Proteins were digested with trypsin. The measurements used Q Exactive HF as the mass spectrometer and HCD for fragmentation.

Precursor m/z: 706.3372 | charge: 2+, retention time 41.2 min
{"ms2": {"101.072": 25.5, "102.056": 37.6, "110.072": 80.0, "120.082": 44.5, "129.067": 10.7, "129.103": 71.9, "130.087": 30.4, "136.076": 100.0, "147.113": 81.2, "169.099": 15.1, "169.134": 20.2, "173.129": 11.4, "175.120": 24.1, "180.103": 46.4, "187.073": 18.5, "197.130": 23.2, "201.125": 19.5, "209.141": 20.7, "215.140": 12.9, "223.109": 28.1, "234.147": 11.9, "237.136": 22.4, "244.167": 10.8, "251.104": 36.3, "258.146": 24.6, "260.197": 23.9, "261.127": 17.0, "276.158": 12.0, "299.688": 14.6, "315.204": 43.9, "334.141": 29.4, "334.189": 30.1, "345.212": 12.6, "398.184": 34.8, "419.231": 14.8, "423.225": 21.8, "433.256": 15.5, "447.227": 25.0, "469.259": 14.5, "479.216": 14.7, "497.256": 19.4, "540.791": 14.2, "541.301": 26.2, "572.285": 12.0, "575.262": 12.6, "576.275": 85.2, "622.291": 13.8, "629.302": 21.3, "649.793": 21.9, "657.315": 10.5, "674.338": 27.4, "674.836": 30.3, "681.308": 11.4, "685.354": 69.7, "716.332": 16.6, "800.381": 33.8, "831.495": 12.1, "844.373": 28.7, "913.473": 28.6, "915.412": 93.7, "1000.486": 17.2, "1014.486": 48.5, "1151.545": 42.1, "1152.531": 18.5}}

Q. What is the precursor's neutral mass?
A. Applying (m/z − 1.00728) × 2 yields 1410.660 Da.

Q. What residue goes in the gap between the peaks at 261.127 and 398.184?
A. gap=137.057; residue=histidine (H); residue mass=137.059

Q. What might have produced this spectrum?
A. LM[+15.9949]HVAYEEFEK, 0.99

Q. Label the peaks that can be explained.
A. {"102.06": "immonium E", "110.07": "immonium H", "120.08": "immonium F", "129.10": "y1-18", "130.09": "y1-17", "136.08": "immonium Y", "147.11": "y1", "197.13": "b2-64", "209.14": "int(HV-28)", "237.14": "int(HV)", "258.15": "y2-18", "261.13": "b2", "276.16": "y2", "334.19": "b3-64", "398.18": "b3", "423.23": "y3", "433.26": "b4-64", "469.26": "a4", "497.26": "b4", "576.28": "y9^2+", "649.79": "y10^2+", "674.34": "precursor-64^2+", "674.84": "precursor-64^2+ iso1", "681.31": "y5", "844.37": "y6", "915.41": "y7", "1014.49": "y8", "1151.55": "y9"}

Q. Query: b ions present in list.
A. b2, b3 and b4.

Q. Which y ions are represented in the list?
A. y1, y2, y3, y5, y6, y7, y8, y9 and y10.